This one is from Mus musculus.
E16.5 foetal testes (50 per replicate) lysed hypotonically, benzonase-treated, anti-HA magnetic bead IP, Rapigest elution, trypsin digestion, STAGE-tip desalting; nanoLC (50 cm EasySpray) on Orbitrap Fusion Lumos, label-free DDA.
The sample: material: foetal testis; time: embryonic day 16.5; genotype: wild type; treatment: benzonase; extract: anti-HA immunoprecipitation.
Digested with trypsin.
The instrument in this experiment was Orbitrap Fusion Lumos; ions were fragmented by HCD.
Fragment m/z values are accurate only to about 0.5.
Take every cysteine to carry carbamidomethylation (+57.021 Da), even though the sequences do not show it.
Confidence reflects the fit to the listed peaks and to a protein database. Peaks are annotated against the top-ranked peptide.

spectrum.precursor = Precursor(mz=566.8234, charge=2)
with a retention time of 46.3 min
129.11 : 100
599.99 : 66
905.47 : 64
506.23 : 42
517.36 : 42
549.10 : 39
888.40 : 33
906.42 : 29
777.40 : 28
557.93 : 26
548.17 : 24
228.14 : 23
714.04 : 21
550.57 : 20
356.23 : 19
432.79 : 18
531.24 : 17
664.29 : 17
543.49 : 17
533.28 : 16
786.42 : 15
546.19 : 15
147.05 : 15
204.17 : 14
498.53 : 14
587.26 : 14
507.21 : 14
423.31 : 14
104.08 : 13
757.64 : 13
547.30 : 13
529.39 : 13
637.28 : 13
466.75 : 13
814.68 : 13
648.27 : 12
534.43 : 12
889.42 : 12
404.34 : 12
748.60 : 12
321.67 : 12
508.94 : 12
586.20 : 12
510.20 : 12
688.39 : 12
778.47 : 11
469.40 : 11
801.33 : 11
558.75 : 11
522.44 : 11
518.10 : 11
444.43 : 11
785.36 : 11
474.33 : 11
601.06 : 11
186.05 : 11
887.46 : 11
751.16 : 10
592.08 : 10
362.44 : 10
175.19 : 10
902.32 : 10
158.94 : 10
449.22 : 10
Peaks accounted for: y1 147.05; y2 204.17; y4 404.34; y5 533.28; y6 664.29; y7 777.40; y8 905.47; y9²⁺ 517.36; b2 228.14; b3 356.23; b4 469.40; y1-H2O 129.11; y8-H2O 887.46; y8-NH3 888.40; precursor-H2O²⁺ 557.93; imm M 104.08; y7 isotope 778.47; y8-NH3 isotope 889.42; y8 isotope 906.42
Match: VKQLMEVTGK
Probability: 0.99
Calculated monoisotopic mass: 1131.6322 Da; Precursor mass error: +0.1 ppm; Intensity explained: 42%; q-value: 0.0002; Observed mass: 1131.632 Da; Order taken from the database: V7-T8